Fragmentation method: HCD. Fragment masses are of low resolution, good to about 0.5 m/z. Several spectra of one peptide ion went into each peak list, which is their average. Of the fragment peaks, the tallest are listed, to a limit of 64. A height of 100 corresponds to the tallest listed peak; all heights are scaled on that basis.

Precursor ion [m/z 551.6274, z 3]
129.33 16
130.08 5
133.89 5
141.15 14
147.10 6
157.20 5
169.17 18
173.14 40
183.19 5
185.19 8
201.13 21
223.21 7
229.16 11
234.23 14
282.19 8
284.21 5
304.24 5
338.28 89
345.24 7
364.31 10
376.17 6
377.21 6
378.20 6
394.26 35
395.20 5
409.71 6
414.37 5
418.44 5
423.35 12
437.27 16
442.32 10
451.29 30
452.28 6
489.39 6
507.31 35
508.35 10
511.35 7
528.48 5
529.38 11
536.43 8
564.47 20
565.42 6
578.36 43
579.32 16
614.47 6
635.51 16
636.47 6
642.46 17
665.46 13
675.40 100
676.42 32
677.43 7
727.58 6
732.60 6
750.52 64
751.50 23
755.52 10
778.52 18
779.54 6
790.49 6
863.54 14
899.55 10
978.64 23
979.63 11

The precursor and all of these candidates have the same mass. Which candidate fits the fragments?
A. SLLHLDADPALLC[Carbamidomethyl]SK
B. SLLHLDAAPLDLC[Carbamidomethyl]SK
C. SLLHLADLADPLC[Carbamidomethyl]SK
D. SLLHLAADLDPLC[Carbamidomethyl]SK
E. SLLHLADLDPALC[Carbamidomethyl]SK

SLLHLADLDPALC[Carbamidomethyl]SK, labeled E.

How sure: 99%
Annotation:
  147.10 y1
  173.14 a2
  183.19 b2-H2O
  201.13 b2
  234.23 y2
  338.28 y6++
  394.26 y3
  395.20 y3 isotope
  423.35 a4 or b8-H2O++
  451.29 b4
  489.39 y4-H2O
  507.31 y4
  508.35 y4 isotope
  529.38 b10-H2O++
  536.43 a5 or y10-H2O++
  564.47 b5
  565.42 b5 isotope
  578.36 y5
  579.32 y5 isotope
  635.51 b6
  636.47 b6 isotope
  675.40 y6
  676.42 y6 isotope
  750.52 b7
  751.50 b7 isotope
  790.49 y7
  863.54 b8
  978.64 b9
  979.63 b9 isotope